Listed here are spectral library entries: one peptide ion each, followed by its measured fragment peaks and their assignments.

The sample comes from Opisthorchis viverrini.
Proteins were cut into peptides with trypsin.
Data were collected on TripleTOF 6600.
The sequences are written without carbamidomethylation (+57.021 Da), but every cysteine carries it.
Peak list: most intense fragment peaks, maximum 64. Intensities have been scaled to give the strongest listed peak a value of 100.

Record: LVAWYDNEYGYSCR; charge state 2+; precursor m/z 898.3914
[132.080,14]
[136.074,19] Y immonium
[159.094,27] W immonium
[185.169,37]
[187.095,23]
[213.158,51] b2
[230.126,19]
[258.123,34] AW internal
[284.194,37] b3
[322.158,9]
[327.242,11]
[357.179,9]
[405.169,14]
[421.189,37] AWY internal
[422.173,32]
[422.211,19]
[425.254,14]
[442.273,32]
[470.261,24]
[470.296,12]
[489.288,9]
[498.216,11]
[520.272,14]
[560.318,9]
[585.233,15]
[605.347,23] a5
[633.200,11]
[633.341,27] b5
[642.244,42]
[642.271,71] y5
[642.294,32]
[691.248,9]
[762.262,16]
[792.281,15]
[805.258,15]
[805.308,51]
[805.344,32] y6
[889.885,15] parent-NH3++
[934.317,9]
[934.371,44] y7
[942.333,14]
[973.438,11] b8-H2O
[989.455,19]
[991.461,14] b8
[1030.432,15]
[1048.402,83] y8
[1048.470,19]
[1049.455,9]
[1145.461,25]
[1163.358,23]
[1163.442,97] y9
[1164.425,19]
[1326.470,28]
[1326.498,100] y10
[1326.521,74]
[1326.552,46]
[1327.572,19]
[1459.653,9]
[1512.595,58] y11
[1583.639,58] y12
ID confidence: secure, 99%